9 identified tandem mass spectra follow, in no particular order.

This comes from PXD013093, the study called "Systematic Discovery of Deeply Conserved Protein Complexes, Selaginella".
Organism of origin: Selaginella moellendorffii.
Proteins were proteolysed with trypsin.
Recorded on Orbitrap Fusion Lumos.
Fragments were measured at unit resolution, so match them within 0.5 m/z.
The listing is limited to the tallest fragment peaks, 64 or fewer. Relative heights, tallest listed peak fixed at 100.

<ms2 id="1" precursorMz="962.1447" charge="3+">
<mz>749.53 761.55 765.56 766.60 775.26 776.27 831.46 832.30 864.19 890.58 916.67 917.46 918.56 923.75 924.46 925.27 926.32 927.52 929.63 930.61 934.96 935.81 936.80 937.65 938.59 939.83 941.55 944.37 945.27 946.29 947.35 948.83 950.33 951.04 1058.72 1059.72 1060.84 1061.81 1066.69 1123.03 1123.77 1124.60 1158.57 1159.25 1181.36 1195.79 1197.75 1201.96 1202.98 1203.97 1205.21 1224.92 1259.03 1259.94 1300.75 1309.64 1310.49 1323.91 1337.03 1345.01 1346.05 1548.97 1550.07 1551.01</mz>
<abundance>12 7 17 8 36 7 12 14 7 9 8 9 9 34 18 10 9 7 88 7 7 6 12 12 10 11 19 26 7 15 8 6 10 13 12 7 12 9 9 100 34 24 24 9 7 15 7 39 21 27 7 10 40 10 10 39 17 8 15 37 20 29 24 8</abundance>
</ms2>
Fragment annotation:
765.56	y8
937.65	y10 +GD
1066.69	y11 +E
1195.79	y12 +E
1323.91	y13 +K
1548.97	y15 +PQ
775.26	y15^2+
916.67	y18^2+ +AVL
1123.03	y22^2+
1201.96	y24^2+ +SA
1259.03	y25^2+ +N
1345.01	y27^2+ +AT
1337.03	b14
1060.84	b21^2+
1181.36	b24-H2O^2+
766.60	y8 13C
1550.07	y15 13C
Ranking:
1) VPATNSAPSEVAVLPQKEEGDSTAQSSGK	good
Chemical formula: C120H198N34O48; Precursor mass error: +0.9 ppm

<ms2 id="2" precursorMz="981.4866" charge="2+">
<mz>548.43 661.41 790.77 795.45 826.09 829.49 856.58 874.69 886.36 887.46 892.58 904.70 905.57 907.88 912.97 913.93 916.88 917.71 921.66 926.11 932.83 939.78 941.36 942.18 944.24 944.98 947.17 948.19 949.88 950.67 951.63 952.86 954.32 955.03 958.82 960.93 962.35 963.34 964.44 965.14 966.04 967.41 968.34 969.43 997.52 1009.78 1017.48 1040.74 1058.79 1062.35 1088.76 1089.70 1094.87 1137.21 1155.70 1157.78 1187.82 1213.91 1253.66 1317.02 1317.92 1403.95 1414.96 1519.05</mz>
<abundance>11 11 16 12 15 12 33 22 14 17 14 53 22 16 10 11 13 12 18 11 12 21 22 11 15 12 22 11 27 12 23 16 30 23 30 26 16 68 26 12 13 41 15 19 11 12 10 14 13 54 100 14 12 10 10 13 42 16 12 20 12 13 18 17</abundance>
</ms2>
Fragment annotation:
548.43	y5
904.70	y8 +NEL
1088.76	y10 +LA
1187.82	y11 +V
1317.02	y12 +E
1403.95	y13 +S
1519.05	y14 +D
874.69	b9
1058.79	b11 +LA
1414.96	b14 +NEL
856.58	b9-H2O
1040.74	b11-H2O
1155.70	b12-NH3
905.57	y8 13C
1089.70	y10 13C
1317.92	y12 13C
Ranking:
1) LGTTADSEVLANELNESAK	firm
Chemical formula: C81H136N22O34; Precursor mass error: -0.1 ppm

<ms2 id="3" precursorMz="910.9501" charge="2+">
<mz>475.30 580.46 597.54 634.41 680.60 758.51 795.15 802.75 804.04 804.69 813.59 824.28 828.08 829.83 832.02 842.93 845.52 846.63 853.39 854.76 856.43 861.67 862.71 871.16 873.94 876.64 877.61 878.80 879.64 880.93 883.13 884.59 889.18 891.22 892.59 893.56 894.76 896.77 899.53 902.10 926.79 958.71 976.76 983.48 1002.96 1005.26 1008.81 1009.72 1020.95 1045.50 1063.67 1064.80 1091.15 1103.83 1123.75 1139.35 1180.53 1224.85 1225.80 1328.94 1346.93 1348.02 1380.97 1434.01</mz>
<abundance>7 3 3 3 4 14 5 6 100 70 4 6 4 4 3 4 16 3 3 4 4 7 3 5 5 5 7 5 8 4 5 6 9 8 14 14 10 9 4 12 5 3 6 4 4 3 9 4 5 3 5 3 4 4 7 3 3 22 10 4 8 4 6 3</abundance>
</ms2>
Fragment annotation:
758.51	y8
845.52	y9 +S
1008.81	y10 +Y
1123.75	y11 +D
1224.85	y12 +T
1380.97	y14 +GV
804.04	y16^2+ +PE
597.54	b6
813.59	b8 +TD
976.76	b9 +Y
1063.67	b10 +S
1346.93	b13 +PSV
1434.01	b14 +S
680.60	b7-H2O
958.71	b9-H2O
1328.94	b13-H2O
902.10	p-H2O^2+
846.63	y9 13C
1009.72	y10 13C
1064.80	b10 13C
1225.80	y12 13C
1348.02	b13 13C
Ranking:
1) LTPEGVTDYSPSVSPSGK	firm
Chemical formula: C79H125N19O30; Precursor mass error: +0.9 ppm

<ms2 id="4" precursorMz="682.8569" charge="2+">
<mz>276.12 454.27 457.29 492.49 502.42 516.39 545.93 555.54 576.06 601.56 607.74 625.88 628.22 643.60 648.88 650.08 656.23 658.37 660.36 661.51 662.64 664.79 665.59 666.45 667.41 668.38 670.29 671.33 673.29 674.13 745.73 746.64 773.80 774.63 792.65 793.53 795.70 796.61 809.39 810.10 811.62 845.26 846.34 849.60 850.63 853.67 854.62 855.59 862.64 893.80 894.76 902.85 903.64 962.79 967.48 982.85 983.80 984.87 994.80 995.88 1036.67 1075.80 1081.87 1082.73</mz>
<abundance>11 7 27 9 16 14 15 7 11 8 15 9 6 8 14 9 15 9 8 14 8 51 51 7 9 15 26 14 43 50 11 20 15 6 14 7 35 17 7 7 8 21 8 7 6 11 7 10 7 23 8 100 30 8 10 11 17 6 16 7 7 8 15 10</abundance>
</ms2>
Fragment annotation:
516.39	y4
792.65	y6 +LY
893.80	y7 +T
994.80	y8 +T
1081.87	y9 +S
849.60	b8
962.79	b9 +I
1075.80	b10 +L
661.51	y5-H2O
454.27	b5-H2O
555.54	b6-H2O
674.13	p-H2O^2+
793.53	y6 13C
894.76	y7 13C
995.88	y8 13C
1082.73	y9 13C
Ranking:
1) DPASTTLYILDR	firm
Chemical formula: C60H97N15O21; Precursor mass error: +0.7 ppm

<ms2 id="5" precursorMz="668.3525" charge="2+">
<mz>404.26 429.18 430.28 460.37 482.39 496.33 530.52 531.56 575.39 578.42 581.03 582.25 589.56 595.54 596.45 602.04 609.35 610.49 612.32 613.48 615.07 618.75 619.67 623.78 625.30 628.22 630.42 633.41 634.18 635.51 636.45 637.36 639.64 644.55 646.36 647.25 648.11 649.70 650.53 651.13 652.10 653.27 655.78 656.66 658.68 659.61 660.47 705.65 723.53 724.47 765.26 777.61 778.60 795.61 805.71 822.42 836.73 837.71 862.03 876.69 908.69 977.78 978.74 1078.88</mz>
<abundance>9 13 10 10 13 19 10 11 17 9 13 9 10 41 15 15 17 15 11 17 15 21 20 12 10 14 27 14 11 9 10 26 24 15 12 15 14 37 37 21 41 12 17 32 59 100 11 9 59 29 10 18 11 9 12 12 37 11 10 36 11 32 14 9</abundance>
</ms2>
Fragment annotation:
531.56	y5
630.42	y6 +V
777.61	y7 +M[Oxidation]
876.69	y8 +V
977.78	y9 +T
589.56	y11^2+ +TV
613.48	y6-NH3
460.37	y4 or b5
659.61	p-H2O^2+
778.60	y7 13C
978.74	y9 13C
Ranking:
1) TGTVTVM[Oxidation]VADAVR	firm
Chemical formula: C55H98N16O20S; Precursor mass error: +3.0 ppm

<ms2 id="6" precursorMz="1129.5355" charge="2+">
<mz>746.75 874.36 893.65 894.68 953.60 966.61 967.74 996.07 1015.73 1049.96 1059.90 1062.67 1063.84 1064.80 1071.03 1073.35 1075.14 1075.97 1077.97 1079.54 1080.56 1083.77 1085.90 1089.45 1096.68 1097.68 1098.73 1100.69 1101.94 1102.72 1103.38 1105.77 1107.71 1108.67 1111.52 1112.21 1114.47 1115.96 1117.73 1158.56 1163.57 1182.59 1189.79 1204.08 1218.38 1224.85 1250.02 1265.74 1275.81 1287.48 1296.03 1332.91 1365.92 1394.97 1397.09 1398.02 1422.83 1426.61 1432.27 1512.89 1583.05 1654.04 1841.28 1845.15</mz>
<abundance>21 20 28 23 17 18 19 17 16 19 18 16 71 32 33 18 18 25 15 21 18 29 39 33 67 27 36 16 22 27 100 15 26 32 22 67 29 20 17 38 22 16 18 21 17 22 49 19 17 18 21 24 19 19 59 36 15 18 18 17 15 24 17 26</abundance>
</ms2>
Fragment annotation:
746.75	y8
893.65	y9 +F
1063.84	y11 +GL
1250.02	y12 +W
1397.09	y13 +F
1583.05	y15 +GE
1654.04	y16 +A
1365.92	b13
1512.89	b14 +F
1845.15	b18
1064.80	y11 13C
1398.02	y13 13C
Ranking:
1) M[Oxidation]AAEADAGEFWGLFGGFAPIGK	good
Chemical formula: C105H148N24O30S; Precursor mass error: +2.2 ppm

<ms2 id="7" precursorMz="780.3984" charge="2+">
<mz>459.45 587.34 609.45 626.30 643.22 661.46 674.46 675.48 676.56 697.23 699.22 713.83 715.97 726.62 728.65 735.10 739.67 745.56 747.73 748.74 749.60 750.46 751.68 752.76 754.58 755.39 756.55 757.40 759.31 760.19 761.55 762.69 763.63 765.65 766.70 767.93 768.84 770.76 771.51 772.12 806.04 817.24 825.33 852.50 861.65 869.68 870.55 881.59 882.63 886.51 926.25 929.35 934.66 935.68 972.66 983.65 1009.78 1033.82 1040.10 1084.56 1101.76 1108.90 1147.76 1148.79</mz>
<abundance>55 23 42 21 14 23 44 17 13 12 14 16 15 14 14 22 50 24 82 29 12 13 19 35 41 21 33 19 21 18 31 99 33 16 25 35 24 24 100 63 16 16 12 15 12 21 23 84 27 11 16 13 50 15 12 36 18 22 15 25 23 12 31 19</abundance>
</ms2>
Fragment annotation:
459.45	y5
587.34	y7 +GA
674.46	y8 +S
934.66	y10 +M[Oxidation]I
1033.82	y11 +V
1147.76	y12 +N
626.30	b7
886.51	b9 +M[Oxidation]I
1101.76	b12 +SGA
609.45	b7-NH3
1084.56	b12-NH3
771.51	p-H2O^2+
675.48	y8 13C
935.68	y10 13C
1148.79	y12 13C
Ranking:
1) QGGGLNVM[Oxidation]ISGAPASGK	good
Chemical formula: C64H110N20O23S; Precursor mass error: +3.1 ppm

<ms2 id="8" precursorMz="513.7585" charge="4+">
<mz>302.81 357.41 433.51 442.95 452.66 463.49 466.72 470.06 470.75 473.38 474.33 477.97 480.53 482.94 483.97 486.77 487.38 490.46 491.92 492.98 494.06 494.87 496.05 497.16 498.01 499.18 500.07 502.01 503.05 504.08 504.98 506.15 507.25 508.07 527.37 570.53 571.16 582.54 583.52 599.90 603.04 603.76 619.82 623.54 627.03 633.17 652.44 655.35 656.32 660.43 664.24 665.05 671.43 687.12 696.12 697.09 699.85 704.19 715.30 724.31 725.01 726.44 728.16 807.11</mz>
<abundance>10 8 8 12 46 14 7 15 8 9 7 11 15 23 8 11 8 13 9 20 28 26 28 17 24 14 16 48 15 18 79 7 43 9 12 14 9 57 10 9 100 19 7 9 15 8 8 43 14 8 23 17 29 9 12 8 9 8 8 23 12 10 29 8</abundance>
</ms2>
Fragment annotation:
527.37	y4
655.35	y6 +GA
726.44	y7 +A
502.01	y9^2+ +NY
507.25	b4
582.54	b10^2+
728.16	b13^2+ +YAG
807.11	b15^2+ +AS
508.07	b4 13C
656.32	y6 13C
Ranking:
1) RPRPQADEVNYAGASHQR	good
Chemical formula: C85H134N32O28; Precursor mass error: +0.2 ppm

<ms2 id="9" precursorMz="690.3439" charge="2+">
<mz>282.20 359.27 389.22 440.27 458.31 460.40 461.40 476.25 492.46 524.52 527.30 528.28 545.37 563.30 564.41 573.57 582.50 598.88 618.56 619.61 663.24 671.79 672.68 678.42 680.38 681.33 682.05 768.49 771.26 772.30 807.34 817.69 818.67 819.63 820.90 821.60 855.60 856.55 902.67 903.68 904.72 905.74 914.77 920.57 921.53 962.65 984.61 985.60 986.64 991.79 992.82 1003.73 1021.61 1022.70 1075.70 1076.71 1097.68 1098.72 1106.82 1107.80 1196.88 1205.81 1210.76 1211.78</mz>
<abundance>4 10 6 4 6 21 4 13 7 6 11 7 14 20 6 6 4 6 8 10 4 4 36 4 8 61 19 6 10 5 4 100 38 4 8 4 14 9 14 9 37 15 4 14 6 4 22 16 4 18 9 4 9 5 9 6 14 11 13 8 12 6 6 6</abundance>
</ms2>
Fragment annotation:
359.27	y3 +ALR
460.40	y4 +T
573.57	y5 +L
817.69	y7 +PF
904.72	y8 +S
991.79	y9 +S
1106.82	y10 +D
618.56	y11^2+ +E
389.22	b4
476.25	b5 +S
563.30	b6 +S
807.34	b8 +PF
920.57	b9 +L
1021.61	b10 +T
1205.81	b12 +AL
458.31	b5-H2O
545.37	b6-H2O
1003.73	b10-H2O
681.33	p-H2O^2+
461.40	y4 13C
564.41	b6 13C
818.67	y7 13C
905.74	y8 13C
921.53	b9 13C
992.82	y9 13C
1022.70	b10 13C
1107.80	y10 13C
Ranking:
1) GSEDSSPFLTALR	firm
Chemical formula: C59H94N16O22; Precursor mass error: +0.3 ppm